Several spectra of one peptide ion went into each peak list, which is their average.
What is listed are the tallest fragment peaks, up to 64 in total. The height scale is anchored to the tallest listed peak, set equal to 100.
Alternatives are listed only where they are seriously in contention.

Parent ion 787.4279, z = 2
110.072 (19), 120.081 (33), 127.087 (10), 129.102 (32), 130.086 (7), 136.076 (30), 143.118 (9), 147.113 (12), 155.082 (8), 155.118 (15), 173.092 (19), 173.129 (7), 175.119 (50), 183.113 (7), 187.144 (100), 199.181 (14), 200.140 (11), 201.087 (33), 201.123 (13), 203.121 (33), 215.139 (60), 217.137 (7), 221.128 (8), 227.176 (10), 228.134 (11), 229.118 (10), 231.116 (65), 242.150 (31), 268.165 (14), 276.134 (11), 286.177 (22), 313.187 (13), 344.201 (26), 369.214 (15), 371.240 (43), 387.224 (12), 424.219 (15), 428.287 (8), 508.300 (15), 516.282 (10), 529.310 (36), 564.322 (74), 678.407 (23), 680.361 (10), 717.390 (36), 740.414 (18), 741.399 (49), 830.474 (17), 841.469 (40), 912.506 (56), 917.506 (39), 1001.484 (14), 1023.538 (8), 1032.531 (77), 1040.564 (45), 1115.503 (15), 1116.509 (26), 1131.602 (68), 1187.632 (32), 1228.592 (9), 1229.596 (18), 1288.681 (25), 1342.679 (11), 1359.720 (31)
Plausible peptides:
#1 TIATFQAYLGHPVR 99%
Mods: none | Elemental formula: C73H112N20O19 | Theoretical neutral mass: 1572.8413 Da | Bond coverage: 10 of 13 | Protein match: Uncharacterized protein YciW (yciW, P76035) | Residues: 176-189 | Organism: Escherichia coli | Order not shown by the fragments: T1-I2, L9-G10, P12-V13
Assignments: 110.072 = imm. H, 120.081 = imm. F, 136.076 = imm. Y, 155.082 = internal-AT-H2O, 173.092 = internal-AT, 175.119 = y1, 187.144 = a2, 215.139 = b2, 268.165 = b3-H2O, 276.134 = internal-FQ, 286.177 = b3, 369.214 = b4-H2O, 371.240 = y3, 387.224 = b4, 508.300 = y4, 516.282 = b5-H2O, 678.407 = y6, 680.361 = y12++, 841.469 = y7, 912.506 = y8, 1023.538 = y9-NH3, 1040.564 = y9, 1187.632 = y10, 1288.681 = y11, 1342.679 = y12-NH3, 1359.720 = y12

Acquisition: Sample organism: Escherichia coli. Fragmentation method: HCD.